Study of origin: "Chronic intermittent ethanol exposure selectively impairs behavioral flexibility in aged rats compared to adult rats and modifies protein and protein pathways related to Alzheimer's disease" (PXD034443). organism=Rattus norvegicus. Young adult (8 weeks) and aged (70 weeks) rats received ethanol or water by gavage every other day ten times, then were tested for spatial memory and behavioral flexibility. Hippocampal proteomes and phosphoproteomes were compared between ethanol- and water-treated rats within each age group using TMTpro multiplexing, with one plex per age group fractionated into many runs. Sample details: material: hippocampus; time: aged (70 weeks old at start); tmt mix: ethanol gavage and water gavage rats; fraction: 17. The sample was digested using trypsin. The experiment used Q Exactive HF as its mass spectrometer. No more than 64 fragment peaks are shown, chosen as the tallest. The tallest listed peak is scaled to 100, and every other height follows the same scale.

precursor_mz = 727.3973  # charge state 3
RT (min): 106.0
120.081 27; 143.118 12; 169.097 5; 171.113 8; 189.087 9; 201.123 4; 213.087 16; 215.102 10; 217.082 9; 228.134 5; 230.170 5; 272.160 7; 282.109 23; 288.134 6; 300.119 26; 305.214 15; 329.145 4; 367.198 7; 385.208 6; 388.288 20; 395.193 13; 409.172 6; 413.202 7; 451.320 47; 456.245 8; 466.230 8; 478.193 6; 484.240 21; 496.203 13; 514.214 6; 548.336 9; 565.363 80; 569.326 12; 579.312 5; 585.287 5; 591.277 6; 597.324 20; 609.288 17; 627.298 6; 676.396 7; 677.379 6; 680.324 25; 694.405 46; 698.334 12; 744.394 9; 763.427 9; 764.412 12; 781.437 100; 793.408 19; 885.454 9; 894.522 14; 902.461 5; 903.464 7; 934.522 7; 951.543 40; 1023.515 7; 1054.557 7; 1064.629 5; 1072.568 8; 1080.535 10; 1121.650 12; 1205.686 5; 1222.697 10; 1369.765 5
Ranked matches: {"(ac)-ATPDSLALFTGLGLSENK(tmtpro)": "99%"}
Mods: acetylation on the N-terminus and a TMTpro tag on K18 | Monoisotopic mass: 2179.1697 Da | Mass error: +0.2 ppm | Cleavages seen: 14 of 17 | Source protein: Glutamine--tRNA ligase (Qars1, Q66H61) | Protein positions: 2-19
Interpreted peaks: y1 451.32, y2 565.36, y3 694.41, y4 781.44, y5 894.52, y6 951.54, y7 1064.63, y8 1121.65, y9 1222.70, y10 1369.77, b2 215.10, b5 514.21, b6 627.30, b7 698.33, y2-NH3 548.34, y3-H2O 676.40, y3-NH3 677.38, y4-H2O 763.43, y4-NH3 764.41, y6-NH3 934.52, b4-H2O 409.17, b5-H2O 496.20, b6-H2O 609.29, b7-H2O 680.32, b8-H2O 793.41, int(GL-CO) 143.12, int(GL) 171.11, int(SE-CO) 189.09, int(SL) 201.12, int(PD) 213.09, int(SE) 217.08, int(GLG) 228.13, int(SLA) 272.16, int(PDS-H2O) 282.11, int(PDS) 300.12, int(PDSL) 413.20, int(PDSLA) 484.24, int(PDSLAL) 597.32, imm(F) 120.08, whole tag 305.21